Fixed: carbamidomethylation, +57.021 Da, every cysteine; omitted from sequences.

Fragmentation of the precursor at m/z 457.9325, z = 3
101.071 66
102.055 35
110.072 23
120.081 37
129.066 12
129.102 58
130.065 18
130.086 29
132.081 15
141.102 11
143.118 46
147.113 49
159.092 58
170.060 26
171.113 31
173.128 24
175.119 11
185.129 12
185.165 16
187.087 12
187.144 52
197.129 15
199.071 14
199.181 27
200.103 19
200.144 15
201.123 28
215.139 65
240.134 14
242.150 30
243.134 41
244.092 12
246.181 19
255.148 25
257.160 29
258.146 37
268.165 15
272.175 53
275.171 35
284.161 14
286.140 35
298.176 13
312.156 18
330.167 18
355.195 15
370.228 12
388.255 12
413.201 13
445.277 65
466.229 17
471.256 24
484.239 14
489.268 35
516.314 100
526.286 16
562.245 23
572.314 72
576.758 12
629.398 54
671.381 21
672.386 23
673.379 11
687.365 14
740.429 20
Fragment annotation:
ion	m/z
imm. Q	101.071
imm. E	102.055
y1-18	129.102
y1-17	130.086
y1	147.113
a2	215.139
LAG internal	242.150
b2	243.134
y2-18	257.160
y2-17	258.146
y2	275.171
b3-18	312.156
b3	330.167
y3	388.255
y4	445.277
y5	516.314
b5-18	526.286
y6	629.398
y7-17	740.429
Best match: IESLTAQLAGLQK - 99%
Elemental formula: C60H106N16O20; Calculated mass: 1370.7769 Da; Mass error: -0.9 ppm; Share of listed intensity explained: 43%; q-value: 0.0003; Protein match: Lamin B1 (lmnb1, A0A8P4JWV4); Position in protein: 297-309; Protein's organism: Dicentrarchus labrax; Precursor neutral mass: 1370.776 Da; Stretches of unproven order: I1-E2, L4-Q7

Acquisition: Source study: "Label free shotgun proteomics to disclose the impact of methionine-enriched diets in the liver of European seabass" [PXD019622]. Sample source (organism): Dicentrarchus labrax. Sample conditions: material: liver; time: 85 days of feeding. Cleaved with trypsin. MS/MS acquired on Q Exactive.